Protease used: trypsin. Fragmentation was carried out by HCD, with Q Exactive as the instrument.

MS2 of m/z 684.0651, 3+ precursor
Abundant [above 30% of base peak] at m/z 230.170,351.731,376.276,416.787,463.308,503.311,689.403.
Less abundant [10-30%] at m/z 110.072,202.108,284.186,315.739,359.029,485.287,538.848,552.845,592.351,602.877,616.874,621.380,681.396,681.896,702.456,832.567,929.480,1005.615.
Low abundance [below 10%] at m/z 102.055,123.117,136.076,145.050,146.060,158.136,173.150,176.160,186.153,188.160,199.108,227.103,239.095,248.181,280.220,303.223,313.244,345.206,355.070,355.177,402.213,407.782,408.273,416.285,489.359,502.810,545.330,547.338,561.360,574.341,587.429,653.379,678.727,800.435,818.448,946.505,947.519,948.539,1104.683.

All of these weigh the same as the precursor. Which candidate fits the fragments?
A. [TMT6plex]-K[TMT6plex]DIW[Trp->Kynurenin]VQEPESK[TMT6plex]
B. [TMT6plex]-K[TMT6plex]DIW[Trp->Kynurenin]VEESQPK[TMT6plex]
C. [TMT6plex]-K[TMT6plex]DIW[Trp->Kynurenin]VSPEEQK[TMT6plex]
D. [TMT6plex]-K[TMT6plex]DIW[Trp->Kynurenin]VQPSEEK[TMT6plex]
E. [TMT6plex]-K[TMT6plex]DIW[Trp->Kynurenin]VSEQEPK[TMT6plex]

It's A: [TMT6plex]-K[TMT6plex]DIW[Trp->Kynurenin]VQEPESK[TMT6plex]. Number of matched b and y ions: 17 for A, 11 for B, 10 for C, 12 for D and 10 for E.

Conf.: probable
What each peak is: 102.055 = imm. E, 199.108 = int(EP-CO), 227.103 = int(EP), 230.170 = cleaved tag, 345.206 = y4²⁺, 351.731 = b2²⁺, 376.276 = y1, 408.273 = b3²⁺, 463.308 = y2, 503.311 = b4²⁺, 552.845 = b5²⁺, 574.341 = y3-H2O, 587.429 = b1, 592.351 = y3, 616.874 = b6²⁺, 681.396 = b7²⁺, 681.896 = b7²⁺ M+1, 689.403 = y4, 702.456 = b2, 800.435 = y5-H2O, 818.448 = y5, 929.480 = y6-NH3, 946.505 = y6, 1005.615 = b4, 1104.683 = b5